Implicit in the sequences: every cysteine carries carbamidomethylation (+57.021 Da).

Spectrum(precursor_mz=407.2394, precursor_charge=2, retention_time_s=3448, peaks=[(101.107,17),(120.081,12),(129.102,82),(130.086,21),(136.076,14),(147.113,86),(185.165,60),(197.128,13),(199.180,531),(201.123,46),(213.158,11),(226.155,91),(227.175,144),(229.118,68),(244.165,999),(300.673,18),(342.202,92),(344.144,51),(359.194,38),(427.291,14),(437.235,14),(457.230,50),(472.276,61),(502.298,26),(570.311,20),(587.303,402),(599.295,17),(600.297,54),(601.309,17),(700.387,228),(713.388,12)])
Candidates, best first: {"LIDIDPK": "50%", "LLDIDPK": "50%"}
The sequence fits with Ile and with Leu.
Measured neutral mass: 812.464 Da
Matched peaks for the first candidate: 244.165 (y2) | 199.180 (a2) | 587.303 (y5) | 700.387 (y6) | 227.175 (b2) | 342.202 (b3) | 226.155 (y2-H2O) | 147.113 (y1) | 129.102 (y1-H2O) | 229.118 (internal ID) | 472.276 (y4) | 344.144 (internal DID) | 457.230 (internal IDID) | 201.123 (internal ID-CO) | 359.194 (y3) | 130.086 (y1-NH3) | 570.311 (b5) | 101.107 (imm K)

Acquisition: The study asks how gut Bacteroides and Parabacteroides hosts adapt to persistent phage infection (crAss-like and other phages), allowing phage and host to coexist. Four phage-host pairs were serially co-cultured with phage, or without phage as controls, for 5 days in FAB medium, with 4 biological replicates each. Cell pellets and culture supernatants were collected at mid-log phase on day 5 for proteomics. The proteins had been digested by trypsin. Recorded with HCD fragmentation (instrument: Orbitrap Exploris 480).